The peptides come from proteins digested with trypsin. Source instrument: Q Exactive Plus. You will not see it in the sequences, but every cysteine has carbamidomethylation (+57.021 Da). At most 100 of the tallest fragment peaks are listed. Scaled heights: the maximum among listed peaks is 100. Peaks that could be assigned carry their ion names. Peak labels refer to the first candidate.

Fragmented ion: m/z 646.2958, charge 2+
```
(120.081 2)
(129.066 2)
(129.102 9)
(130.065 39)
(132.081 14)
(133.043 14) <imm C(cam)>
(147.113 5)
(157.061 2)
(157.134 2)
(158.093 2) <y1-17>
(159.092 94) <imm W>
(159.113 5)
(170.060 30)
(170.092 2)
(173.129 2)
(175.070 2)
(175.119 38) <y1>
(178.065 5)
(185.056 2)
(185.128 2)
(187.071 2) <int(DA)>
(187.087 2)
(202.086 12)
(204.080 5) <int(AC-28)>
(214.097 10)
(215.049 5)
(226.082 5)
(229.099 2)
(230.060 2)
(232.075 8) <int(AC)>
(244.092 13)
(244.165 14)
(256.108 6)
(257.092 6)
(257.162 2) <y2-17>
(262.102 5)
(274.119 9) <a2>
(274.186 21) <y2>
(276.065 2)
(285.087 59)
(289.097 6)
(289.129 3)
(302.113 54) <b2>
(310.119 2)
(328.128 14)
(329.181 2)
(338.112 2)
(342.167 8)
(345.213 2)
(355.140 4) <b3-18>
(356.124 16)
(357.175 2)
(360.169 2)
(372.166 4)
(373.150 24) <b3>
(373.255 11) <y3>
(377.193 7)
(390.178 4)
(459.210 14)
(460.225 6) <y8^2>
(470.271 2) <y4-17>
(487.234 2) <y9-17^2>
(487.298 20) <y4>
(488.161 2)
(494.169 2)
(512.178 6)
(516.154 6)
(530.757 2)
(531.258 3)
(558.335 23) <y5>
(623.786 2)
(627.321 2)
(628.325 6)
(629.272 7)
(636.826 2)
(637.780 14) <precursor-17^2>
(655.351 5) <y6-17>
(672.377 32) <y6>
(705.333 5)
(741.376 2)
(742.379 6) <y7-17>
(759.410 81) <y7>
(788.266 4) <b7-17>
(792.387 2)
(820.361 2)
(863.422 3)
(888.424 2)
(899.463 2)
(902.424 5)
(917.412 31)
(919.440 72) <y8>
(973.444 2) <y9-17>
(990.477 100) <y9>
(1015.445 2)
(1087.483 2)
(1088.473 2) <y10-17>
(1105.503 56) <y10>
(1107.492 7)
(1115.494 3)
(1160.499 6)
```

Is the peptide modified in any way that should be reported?
No modification to report.

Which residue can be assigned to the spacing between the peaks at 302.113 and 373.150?
The gap comes to 71.037. The residue that fits is alanine (A), residue mass 71.037.

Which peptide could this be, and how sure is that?
WDACSNANVVR (almost certain)

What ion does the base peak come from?
mz=990.477; ion=y9; description=the last 9 residues (ACSNANVVR), charge 1+